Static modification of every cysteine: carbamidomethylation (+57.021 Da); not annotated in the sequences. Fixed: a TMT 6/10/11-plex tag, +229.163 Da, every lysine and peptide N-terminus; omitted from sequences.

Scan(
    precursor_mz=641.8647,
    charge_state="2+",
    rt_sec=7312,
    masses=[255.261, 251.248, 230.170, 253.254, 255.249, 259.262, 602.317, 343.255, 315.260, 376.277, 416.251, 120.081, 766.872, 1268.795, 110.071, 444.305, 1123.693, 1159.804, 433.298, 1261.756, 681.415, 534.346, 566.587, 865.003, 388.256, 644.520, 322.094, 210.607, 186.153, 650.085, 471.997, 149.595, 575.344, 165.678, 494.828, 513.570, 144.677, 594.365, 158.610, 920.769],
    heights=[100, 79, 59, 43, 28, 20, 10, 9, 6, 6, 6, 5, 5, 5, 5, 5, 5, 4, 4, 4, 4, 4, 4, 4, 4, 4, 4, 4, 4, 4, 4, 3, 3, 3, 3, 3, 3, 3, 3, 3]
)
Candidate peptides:
  WADFTGK: probable
Modifications: only the fixed ones; Elemental formula: C55[13C]8H93N11[15N]2O15; Calculated monoisotopic mass: 1281.7123 Da; Bond coverage: 5 of 6; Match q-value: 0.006; Taxon: Mytilus galloprovincialis; Precursor neutral mass: 1281.715 Da; Order not fixed by the main ion series: A2-D3
Fragment matches:
imm F 120.08
tag ion 230.17
y1+ 376.28
a1+ 388.26
b1+ 416.25
y2+ 433.30
y3+ 534.35
b3+ 602.32
y4+ 681.42

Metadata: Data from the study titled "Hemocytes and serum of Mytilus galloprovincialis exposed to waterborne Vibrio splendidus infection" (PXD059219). The biological material was derived from Mytilus galloprovincialis. Experimental condition: run type: fraction series; material: hemocytes; tmt mix: 5 control and 5 Vibrio splendidus infected pools; fraction: high pH fraction 7. Digestion enzyme: trypsin. Tandem mass spectra were obtained on LTQ Orbitrap Elite.